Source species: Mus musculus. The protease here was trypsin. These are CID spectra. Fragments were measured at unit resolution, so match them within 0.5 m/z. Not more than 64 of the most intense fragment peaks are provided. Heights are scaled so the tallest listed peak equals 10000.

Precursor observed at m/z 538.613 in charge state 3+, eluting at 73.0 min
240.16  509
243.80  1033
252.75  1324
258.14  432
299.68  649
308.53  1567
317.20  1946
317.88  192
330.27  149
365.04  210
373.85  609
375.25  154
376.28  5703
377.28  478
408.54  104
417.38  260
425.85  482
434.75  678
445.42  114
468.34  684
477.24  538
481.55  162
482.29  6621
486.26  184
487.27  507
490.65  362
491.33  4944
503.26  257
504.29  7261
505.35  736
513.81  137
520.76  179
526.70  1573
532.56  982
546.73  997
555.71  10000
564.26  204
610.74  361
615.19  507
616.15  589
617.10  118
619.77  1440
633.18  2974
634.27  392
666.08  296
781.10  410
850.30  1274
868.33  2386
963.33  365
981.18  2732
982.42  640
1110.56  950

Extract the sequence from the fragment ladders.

Neutral precursor mass: 1612.817 Da, from m/z 538.613 at charge 3+.

The y-ion series, read from the C-terminus, with a start of 19.018 (water plus a proton):
y1 376.28: +357.26 = K(+229.16)
y2 504.29: +128.01 = Q
y3 633.18: +128.89 = E
Last y -> MH+ (whole peptide): 980.64 = a stretch of undetermined residues

b-ion ladder, read starting at the N-terminus, from a single proton (1.007):
b(n) 666.08: +665.07 = a stretch of undetermined residues
b(n) 781.10: +115.02 = D
b(n) 868.33: +87.23 = S
b(n) 981.18: +112.85 = L/I
b(n) 1110.56: +129.38 = E
Step from the last b ion to MH+ less water: 485.25 = a gap consistent with K(+229.16) + Q

Putting the steps together: [665.07]DSLEQK(+229.16). This is not a full sequence. Read L as L or I.

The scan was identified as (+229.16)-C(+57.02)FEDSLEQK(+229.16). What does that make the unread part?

665.07 Da is (+229.16)-C(+57.02)FE, whose residues add up to 665.305.
The whole peptide comes to 1612.817 Da, against 1612.817 measured.

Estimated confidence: almost certain, 99%
Assigned peaks: 555.71 = b7 2+; 504.29 = y2; 482.29 = b6-H2O 2+; 376.28 = y1; 491.33 = b6 2+; 633.18 = y3; 981.18 = b6; 868.33 = b5; 317.20 = y3 2+; 619.77 = b8 2+; 252.75 = y2 2+; 850.30 = b5-H2O; 546.73 = b7-H2O 2+; 532.56 = p-H2O 3+; 1110.56 = b7; 505.35 = y2 isotope; 434.75 = b5 2+; 373.85 = y4 2+; 487.27 = y2-NH3; 425.85 = b5-H2O 2+; 377.28 = y1 isotope; 781.10 = b4; 634.27 = y3 isotope; 963.33 = b6-H2O; 610.74 = b8-H2O 2+; 666.08 = b3; 417.38 = y5 2+